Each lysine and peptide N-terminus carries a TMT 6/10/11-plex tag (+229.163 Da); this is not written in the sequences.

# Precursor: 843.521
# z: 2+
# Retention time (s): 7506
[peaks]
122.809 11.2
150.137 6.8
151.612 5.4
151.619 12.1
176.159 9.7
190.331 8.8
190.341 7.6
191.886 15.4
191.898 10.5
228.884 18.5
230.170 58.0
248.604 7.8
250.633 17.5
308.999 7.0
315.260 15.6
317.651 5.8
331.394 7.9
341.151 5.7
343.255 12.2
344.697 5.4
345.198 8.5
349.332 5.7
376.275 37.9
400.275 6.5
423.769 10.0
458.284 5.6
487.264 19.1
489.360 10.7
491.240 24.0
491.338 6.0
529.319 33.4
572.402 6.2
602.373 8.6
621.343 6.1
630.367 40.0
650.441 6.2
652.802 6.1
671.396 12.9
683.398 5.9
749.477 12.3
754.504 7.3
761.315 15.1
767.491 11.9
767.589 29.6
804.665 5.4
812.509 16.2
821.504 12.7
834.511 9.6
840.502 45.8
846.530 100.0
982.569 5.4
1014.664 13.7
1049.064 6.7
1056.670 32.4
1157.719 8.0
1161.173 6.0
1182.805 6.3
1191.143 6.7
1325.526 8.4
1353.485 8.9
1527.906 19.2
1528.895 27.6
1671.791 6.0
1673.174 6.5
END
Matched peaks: 376.275 (y1 +K), 489.360 (y2 +I), 749.477 (y4 +PY), 846.530 (y5 +P), 423.769 (y5++), 1056.670 (y7 +PL), 1157.719 (y8 +T), 343.255 (b1 +L), 400.275 (b2 +G), 529.319 (b3 +E), 630.367 (b4 +T), 840.502 (b6 +PL), 315.260 (a1), 602.373 (a4), 812.509 (a6), 834.511 (prec-H2O++), 230.170 (cleaved tag)
Likeliest peptide: LGETPLPPYIK 99%
Modified residues: only the fixed ones
Formula: C75[13C]8H134N14[15N]2O20
Monoisotopic mass: 1685.0169 Da
Explained intensity: 49%
Taxon: Lacticaseibacillus rhamnosus
Measured neutral mass: 1685.027 Da

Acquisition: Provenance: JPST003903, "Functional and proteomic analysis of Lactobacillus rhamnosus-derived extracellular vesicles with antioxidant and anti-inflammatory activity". This sample is of Lacticaseibacillus rhamnosus origin. Sample details: strain: BS-Pro-8 (KCTC 15876BP); material: bacterial vesicles (extracellular vesicles and cell-derived vesicles, pooled); method: TMT 6-plex, nano-LC C18, Orbitrap Exploris 480; tmt channels: extracellular vesicles and cell-derived vesicles. Protein digestion was performed with trypsin. Peptide fragmentation: HCD.